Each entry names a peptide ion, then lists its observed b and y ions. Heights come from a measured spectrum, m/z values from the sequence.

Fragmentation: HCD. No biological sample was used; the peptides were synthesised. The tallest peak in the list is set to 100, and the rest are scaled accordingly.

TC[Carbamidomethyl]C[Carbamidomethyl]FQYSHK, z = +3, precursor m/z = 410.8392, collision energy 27
147.113 26 y1
186.106 2 y3++
262.086 37 b2
267.637 8 y4++
284.172 36 y2
331.666 4 y5++
371.204 62 y3
405.201 9 y6++
422.116 51 b3
485.216 57 y7++
534.267 100 y4
565.231 81 y8++
569.185 18 b4
662.326 30 y5
697.243 5 b5
809.394 29 y6
969.425 6 y7

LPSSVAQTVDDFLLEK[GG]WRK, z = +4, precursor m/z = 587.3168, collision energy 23
211.144 2 b2
484.277 11 b5
487.283 1 y6++
488.593 3 y10+++
521.616 5 y11+++
543.825 2 y7++
555.314 23 b6
597.984 4 y13+++
617.359 6 y8++
674.872 9 y9++
683.372 12 b7
732.386 100 y10++
745.059 3 y18+++
781.920 39 y11++
784.420 12 b8
832.444 51 y12++
896.473 4 y13++

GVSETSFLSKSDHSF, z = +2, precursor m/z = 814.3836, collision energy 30
157.097 36 b2
244.129 28 b3
253.118 22 y2
373.172 12 b4
390.177 31 y3
474.219 17 b5
505.204 6 y4
561.251 6 b6
577.777 12 y10++
592.236 29 y5
628.301 29 y11++
688.328 45 b13++
692.823 18 y12++
708.320 9 b7
720.331 32 y6
731.844 41 b14++
736.339 97 y13++
807.363 100 y7
920.447 63 y8
1067.516 47 y9
1123.563 6 b11
1154.548 66 y10
1238.590 26 b12
1255.595 53 y11
1375.649 8 b13
1384.638 10 y12
1471.670 23 y13